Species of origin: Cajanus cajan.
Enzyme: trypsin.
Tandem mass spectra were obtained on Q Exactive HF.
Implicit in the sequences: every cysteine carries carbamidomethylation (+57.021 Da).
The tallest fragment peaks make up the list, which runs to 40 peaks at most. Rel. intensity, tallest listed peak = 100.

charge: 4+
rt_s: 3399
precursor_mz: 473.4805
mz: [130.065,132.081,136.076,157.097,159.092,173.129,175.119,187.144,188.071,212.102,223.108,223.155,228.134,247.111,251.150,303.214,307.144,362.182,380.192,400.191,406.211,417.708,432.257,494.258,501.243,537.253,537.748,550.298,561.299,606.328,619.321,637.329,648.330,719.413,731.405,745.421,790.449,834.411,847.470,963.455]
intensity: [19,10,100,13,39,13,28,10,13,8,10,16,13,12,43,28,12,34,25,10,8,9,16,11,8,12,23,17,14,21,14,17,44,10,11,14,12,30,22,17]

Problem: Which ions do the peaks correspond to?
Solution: 136.076 imm Y | 648.330 y5 | 251.150 b2 | 159.092 imm W | 362.182 b3-H2O | 834.411 y6 | 175.119 y1 | 303.214 y2 | 380.192 b3 | 537.748 y8-NH3^2 | 963.455 y7 | 550.298 b5 | 637.329 b6 | 223.155 a2 | 432.257 y3 | 561.299 y4 | 619.321 b6-H2O | 537.253 y8-H2O^2 | 417.708 y6^2

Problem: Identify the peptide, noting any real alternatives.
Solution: HLEIGSYQEWSEEKR (secure, 99%)
Another precursor seems to contribute: VGALSIVCK [z=2] - 157.097 b2 | 228.134 b3 | 307.144 y2 | 406.211 y3 | 606.328 y5 | 719.413 y6 | 790.449 y7 | 847.470 y8